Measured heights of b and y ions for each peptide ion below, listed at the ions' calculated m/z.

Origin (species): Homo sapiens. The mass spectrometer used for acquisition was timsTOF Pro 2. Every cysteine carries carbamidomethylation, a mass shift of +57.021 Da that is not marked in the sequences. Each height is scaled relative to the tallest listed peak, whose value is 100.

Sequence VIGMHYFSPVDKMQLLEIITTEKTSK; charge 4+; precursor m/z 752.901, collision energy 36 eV
232.147 : 28 "y4++"
270.181 : 39 "b3"
335.193 : 36 "y3"
397.716 : 95 "y7++"
463.287 : 46 "y4"
510.800 : 79 "y9++"
516.752 : 61 "b9++"
538.281 : 39 "b5"
575.322 : 52 "y10++"
592.330 : 52 "y5"
631.864 : 50 "y11++"
688.406 : 58 "y12++"
693.378 : 34 "y6"
701.344 : 37 "b6"
752.435 : 70 "y13++"
753.368 : 57 "b13++"
794.425 : 100 "y7"
817.397 : 46 "b14++"
848.412 : 35 "b7"
873.939 : 55 "b15++"
882.003 : 33 "y15++"
907.509 : 66 "y8"
930.481 : 51 "b16++"
935.444 : 41 "b8"
939.516 : 34 "y16++"
995.002 : 46 "b17++"
1020.594 : 6 "y9"
1032.497 : 26 "b9"
1037.577 : 49 "y18++"
1051.544 : 56 "b18++"
1081.093 : 34 "y19++"
1108.086 : 22 "b19++"
1131.566 : 28 "b10"
1149.636 : 14 "y10"
1236.159 : 37 "y21++"
1262.720 : 55 "y11"
1374.688 : 32 "b12"
1375.804 : 34 "y12"
1505.728 : 22 "b13"

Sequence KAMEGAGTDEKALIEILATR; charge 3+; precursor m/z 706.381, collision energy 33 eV
331.180 : 50 "b3"
347.204 : 41 "y3"
460.222 : 30 "b4"
460.288 : 88 "y4"
464.795 : 73 "y8++"
559.761 : 50 "b11++"
573.372 : 25 "y5"
595.280 : 53 "b12++"
628.882 : 48 "y11++"
645.302 : 30 "b7"
651.822 : 66 "b13++"
702.414 : 73 "y6"
708.364 : 62 "b14++"
746.350 : 88 "b8"
765.430 : 10 "y14++"
772.885 : 100 "b15++"
815.499 : 80 "y7"
829.460 : 74 "y16++"
861.377 : 38 "b9"
893.981 : 70 "y17++"
928.583 : 63 "y8"
959.501 : 52 "y18++"
990.420 : 41 "b10"
995.020 : 70 "y19++"
999.620 : 8 "y9"
1118.515 : 36 "b11"
1127.715 : 46 "y10"
1302.636 : 8 "b13"

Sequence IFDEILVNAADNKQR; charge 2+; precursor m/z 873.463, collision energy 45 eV
261.160 : 61 "b2"
376.187 : 35 "b3"
431.272 : 40 "y3"
505.229 : 62 "b4"
545.315 : 51 "y4"
618.313 : 63 "b5"
660.342 : 29 "y5"
731.379 : 40 "y6"
731.397 : 15 "b6"
802.417 : 80 "y7"
830.466 : 50 "b7"
916.460 : 74 "y8"
944.509 : 26 "b8"
1015.528 : 73 "y9"
1015.546 : 33 "b9"
1086.583 : 33 "b10"
1128.612 : 100 "y10"
1241.696 : 27 "y11"
1485.766 : 28 "y13"

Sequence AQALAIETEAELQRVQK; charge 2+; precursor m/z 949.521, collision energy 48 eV
275.171 : 85 "y2"
374.240 : 87 "y3"
384.224 : 66 "b4"
455.261 : 62 "b5"
530.341 : 86 "y4"
568.345 : 72 "b6"
658.399 : 62 "y5"
697.388 : 47 "b7"
771.484 : 50 "y6"
798.436 : 100 "b8"
900.526 : 50 "y7"
927.478 : 26 "b9"
971.563 : 42 "y8"
998.515 : 72 "b10"
1100.606 : 50 "y9"
1127.558 : 26 "b11"
1201.654 : 61 "y10"
1330.696 : 31 "y11"
1368.701 : 33 "b13"
1443.780 : 29 "y12"
1514.817 : 38 "y13"

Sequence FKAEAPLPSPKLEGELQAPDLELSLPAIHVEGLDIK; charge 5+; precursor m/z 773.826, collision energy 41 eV
260.197 : 41 "y2"
322.674 : 47 "b6++"
347.208 : 14 "b3"
375.224 : 22 "y3"
476.250 : 36 "b4"
488.308 : 52 "y4"
545.329 : 30 "y5"
547.287 : 49 "b5"
596.340 : 100 "y11++"
644.340 : 38 "b6"
652.882 : 46 "y12++"
674.372 : 27 "y6"
696.398 : 20 "y13++"
733.406 : 17 "b14++"
752.940 : 62 "y14++"
757.424 : 33 "b7"
773.440 : 74 "y7"
797.927 : 36 "b15++"
817.462 : 52 "y15++"
854.469 : 57 "b16++"
854.477 : 31 "b8"
874.004 : 30 "y16++"
910.499 : 17 "y8"
918.499 : 53 "b17++"
941.509 : 29 "b9"
954.017 : 36 "b18++"
980.044 : 45 "y18++"
1023.583 : 15 "y9"
1060.057 : 32 "b20++"
1079.591 : 28 "y20++"
1094.620 : 26 "y10"
1191.673 : 53 "y11"
1391.789 : 25 "y13"
1408.783 : 7 "b13"

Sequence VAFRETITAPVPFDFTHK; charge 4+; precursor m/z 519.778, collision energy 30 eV
352.690 : 54 "b6++"
446.222 : 30 "y7++"
459.756 : 100 "b8++"
474.282 : 36 "b4"
495.274 : 26 "b9++"
532.288 : 30 "y4"
603.325 : 9 "b5"
647.315 : 25 "y5"
704.373 : 33 "b6"
794.383 : 32 "y6"
817.457 : 19 "b7"
846.443 : 20 "b15++"
891.436 : 29 "y7"
918.504 : 39 "b8"
989.541 : 8 "b9"
990.504 : 30 "y8"
1086.594 : 25 "b10"
1087.557 : 28 "y9"

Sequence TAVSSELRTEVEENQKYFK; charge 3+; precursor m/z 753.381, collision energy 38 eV
272.160 : 33 "b3"
294.181 : 44 "y2"
359.193 : 38 "b4"
414.224 : 28 "y6++"
457.245 : 33 "y3"
537.775 : 53 "b10++"
585.340 : 10 "y4"
713.398 : 19 "y5"
827.441 : 26 "y6"
842.439 : 15 "y13++"
906.960 : 46 "y14++"
945.500 : 24 "b9"
950.476 : 39 "y15++"
956.484 : 24 "y7"
982.982 : 41 "b17++"
993.992 : 100 "y16++"
1043.526 : 86 "y17++"
1074.543 : 17 "b10"
1079.045 : 10 "y18++"
1085.526 : 35 "y8"
1173.611 : 21 "b11"
1184.595 : 29 "y9"

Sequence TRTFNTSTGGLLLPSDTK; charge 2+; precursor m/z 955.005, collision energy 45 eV
363.187 : 68 "y3"
547.272 : 41 "y5"
660.356 : 100 "y6"
808.395 : 50 "b7"
1023.485 : 68 "b10"
1101.615 : 8 "y11"
1249.654 : 82 "b12"
1362.738 : 11 "b13"
1661.849 : 49 "b16"

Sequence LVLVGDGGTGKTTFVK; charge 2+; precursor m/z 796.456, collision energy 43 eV
213.160 : 53 "b2"
326.244 : 29 "b3"
393.250 : 100 "y3"
425.312 : 56 "b4"
494.297 : 48 "y4"
595.345 : 45 "y5"
597.361 : 41 "b6"
711.404 : 41 "b8"
723.440 : 21 "y6"
780.461 : 77 "y7"
869.473 : 78 "b10"
881.509 : 34 "y8"
938.531 : 48 "y9"
995.552 : 7 "y10"
997.568 : 24 "b11"
1110.579 : 56 "y11"
1167.600 : 60 "y12"
1199.663 : 46 "b13"
1266.669 : 62 "y13"
1346.731 : 27 "b14"
1379.753 : 47 "y14"
1445.800 : 36 "b15"